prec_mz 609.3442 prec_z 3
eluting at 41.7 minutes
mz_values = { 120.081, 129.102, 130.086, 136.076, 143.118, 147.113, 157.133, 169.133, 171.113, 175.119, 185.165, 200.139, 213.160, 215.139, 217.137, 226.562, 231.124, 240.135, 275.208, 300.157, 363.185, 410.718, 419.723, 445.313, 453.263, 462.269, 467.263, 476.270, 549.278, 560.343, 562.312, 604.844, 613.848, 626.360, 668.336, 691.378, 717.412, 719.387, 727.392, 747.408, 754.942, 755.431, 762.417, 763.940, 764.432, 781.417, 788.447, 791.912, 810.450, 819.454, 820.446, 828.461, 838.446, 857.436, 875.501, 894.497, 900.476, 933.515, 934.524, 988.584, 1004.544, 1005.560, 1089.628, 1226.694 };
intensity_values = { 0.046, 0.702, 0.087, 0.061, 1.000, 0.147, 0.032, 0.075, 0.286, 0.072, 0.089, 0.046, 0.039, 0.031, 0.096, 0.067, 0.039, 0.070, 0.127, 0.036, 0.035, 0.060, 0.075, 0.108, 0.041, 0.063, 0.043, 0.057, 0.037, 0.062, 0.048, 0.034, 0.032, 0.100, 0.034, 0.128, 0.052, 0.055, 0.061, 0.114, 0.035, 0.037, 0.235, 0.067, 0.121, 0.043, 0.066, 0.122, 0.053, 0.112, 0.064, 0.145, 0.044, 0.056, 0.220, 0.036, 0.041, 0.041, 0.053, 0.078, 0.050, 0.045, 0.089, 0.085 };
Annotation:
143.118	a_2
129.102	y_1-H2O
171.113	b_2
762.417	y_7
875.501	y_8
147.113	y_1
828.461	y_15²⁺
691.378	y_6
275.208	y_2
819.454	y_15-H2O²⁺
445.313	y_4
1089.628	y_10
130.086	y_1-NH3
1226.694	y_11
988.584	y_9
419.723	b_8²⁺
763.940	y_14²⁺
560.343	y_5
410.718	b_8-H2O²⁺
476.270	b_9²⁺
719.387	b_7-H2O
810.450	a_8
200.139	internal AK
838.446	b_8
467.263	b_9-H2O²⁺
933.515	b_9-H2O
755.431	y_14-NH3²⁺
300.157	b_3
754.942	y_14-H2O²⁺
604.844	y_11-H2O²⁺
613.848	y_11²⁺
215.139	internal TL
Matches: {"GIETAKHTLLAMDGIKK": "almost certain, 99%"}
Calculated mass: 1825.0132 Da; Precursor mass error: -1.3 ppm; Bonds covered: 12 of 16; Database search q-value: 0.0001; Source protein: Cobalamin binding protein (Ferpe_1994, H9UEU9); Position in protein: 346-362; Species: Fervidobacterium pennivorans; Neutral mass: 1825.011 Da; Stretches of unproven order: G1-I2, T4-K6, G14-I15

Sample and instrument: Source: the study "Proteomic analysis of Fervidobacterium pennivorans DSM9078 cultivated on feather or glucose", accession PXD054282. The sample comes from Fervidobacterium pennivorans DSM 9078. Recorded for this sample: strain: DSM 9078; genome: CP003260. The protease here was trypsin. Data were collected on Orbitrap Exploris 480.